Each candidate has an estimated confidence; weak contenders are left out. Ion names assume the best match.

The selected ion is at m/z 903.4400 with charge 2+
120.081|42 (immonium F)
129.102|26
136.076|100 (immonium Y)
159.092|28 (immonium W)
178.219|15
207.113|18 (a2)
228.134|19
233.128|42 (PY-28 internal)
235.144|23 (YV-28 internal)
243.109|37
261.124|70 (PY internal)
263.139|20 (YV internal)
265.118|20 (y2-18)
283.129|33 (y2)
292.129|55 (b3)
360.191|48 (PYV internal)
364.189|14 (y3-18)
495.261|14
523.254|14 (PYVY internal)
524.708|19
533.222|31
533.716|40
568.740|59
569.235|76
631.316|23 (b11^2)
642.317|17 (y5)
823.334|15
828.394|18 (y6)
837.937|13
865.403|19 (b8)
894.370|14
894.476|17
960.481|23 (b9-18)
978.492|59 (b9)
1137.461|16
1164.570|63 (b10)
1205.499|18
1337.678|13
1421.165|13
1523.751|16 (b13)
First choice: FSGTETNKIWPYVYT - 90%
Mods: none; Chemical formula: C86H120N18O25; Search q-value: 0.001; Protein: Adenylate kinase 4, mitochondrial (AK4, P27144)

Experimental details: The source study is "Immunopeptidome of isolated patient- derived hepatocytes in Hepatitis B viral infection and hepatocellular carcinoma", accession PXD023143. The sample was prepared from Homo sapiens. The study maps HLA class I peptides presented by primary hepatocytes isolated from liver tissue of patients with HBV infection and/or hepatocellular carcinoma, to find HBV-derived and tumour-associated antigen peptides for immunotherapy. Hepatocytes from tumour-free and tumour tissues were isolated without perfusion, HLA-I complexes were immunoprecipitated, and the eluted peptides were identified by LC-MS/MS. Sample details: extract: HLA-I bound peptides (immunoprecipitation). No protease step here; the peptides were measured undigested. Data were collected with HCD fragmentation on Orbitrap Fusion Lumos.